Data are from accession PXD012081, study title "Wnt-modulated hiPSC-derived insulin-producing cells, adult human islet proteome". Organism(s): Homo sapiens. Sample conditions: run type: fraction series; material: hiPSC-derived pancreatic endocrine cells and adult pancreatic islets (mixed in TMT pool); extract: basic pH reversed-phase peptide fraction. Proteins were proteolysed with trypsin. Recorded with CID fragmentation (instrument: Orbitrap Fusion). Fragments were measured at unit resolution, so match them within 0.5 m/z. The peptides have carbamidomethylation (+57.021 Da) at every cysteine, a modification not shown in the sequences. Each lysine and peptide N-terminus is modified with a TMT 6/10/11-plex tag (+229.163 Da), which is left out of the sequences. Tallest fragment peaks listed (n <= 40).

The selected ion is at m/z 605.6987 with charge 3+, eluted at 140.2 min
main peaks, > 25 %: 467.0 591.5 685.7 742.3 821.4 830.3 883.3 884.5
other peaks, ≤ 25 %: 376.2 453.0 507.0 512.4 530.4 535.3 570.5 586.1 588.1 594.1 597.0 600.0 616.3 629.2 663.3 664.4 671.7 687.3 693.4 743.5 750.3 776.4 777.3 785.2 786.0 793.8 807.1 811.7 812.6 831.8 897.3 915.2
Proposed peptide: TGFQLRPVAGLLSAR [very high]
Mods: only the fixed ones
Elemental formula: C79[13C]4H140N23[15N]O21
Calculated monoisotopic mass: 1814.0729 Da
Mass error: +0.7 ppm
Explained intensity: 45%
Bonds covered: 11 of 14
Taxon: Homo sapiens
Measured neutral mass: 1814.074 Da
Residues the ladder does not order: T1-F3, P7-V8
Peak identities: 467.0 b6++, 535.3 b3, 591.5 b9-H2O++, 616.3 y6, 629.2 b10++, 663.3 b4, 664.4 b4 isotope, 685.7 b11++, 687.3 y7, 742.3 b12++, 776.4 b5, 777.3 b5 isotope, 786.0 b13++, 821.4 b14++, 883.3 y9